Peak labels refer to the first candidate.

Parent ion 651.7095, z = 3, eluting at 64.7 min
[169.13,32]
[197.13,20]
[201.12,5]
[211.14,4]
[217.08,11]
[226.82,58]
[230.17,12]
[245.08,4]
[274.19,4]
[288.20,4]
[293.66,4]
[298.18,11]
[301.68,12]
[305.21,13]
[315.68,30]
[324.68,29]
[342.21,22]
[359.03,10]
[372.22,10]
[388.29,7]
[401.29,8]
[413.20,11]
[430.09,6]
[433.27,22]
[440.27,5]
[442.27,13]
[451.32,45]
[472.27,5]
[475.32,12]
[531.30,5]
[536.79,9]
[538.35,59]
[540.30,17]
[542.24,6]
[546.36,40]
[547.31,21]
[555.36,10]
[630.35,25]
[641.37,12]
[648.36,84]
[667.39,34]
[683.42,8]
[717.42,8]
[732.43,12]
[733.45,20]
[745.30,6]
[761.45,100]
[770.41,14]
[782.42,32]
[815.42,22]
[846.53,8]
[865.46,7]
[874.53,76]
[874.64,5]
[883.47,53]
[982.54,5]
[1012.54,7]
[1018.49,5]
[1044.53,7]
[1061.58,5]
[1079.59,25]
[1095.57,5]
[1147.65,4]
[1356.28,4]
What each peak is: 451.32: y(1), 538.35: y(2), 667.39: y(3), 782.42: y(4), 883.47: y(5), 982.54: y(6), 1079.59: y(7), 540.30: y(7)²⁺, 433.27: b(1), 547.31: b(2), 648.36: b(3), 761.45: b(4), 874.53: b(5), 865.46: y(5)-H2O, 1061.58: y(7)-H2O, 531.30: y(7)-H2O²⁺, 630.35: b(3)-H2O, 733.45: a(4), 846.53: a(5), 169.13: internal-PV-CO, 197.13: internal-PV, 201.12: internal-VT, 211.14: internal-LP, 217.08: internal-TD, 245.08: internal-DE, 298.18: internal-PVT, 413.20: internal-PVTD, 542.24: internal-PVTDE, 305.21: intact tag
Peptide call: (tmtpro)-QNTLLPVTDESK(tmtpro)
Certainty: 0.99
Molecular formula: C73[13C]14H147N17[15N]4O28 | Explained intensity: 64% | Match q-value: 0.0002
Further peaks fit a co-eluting peptide: (tmtpro)-HLQIM(ox)ELEGAQLPR, 3+, precursor 652.36. Ions: 555.36: b(2), 641.37: y(6), 683.42: b(3), 770.41: y(7), 1012.54: y(9)

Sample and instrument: The protease used was trypsin. Recorded on Orbitrap Fusion Lumos.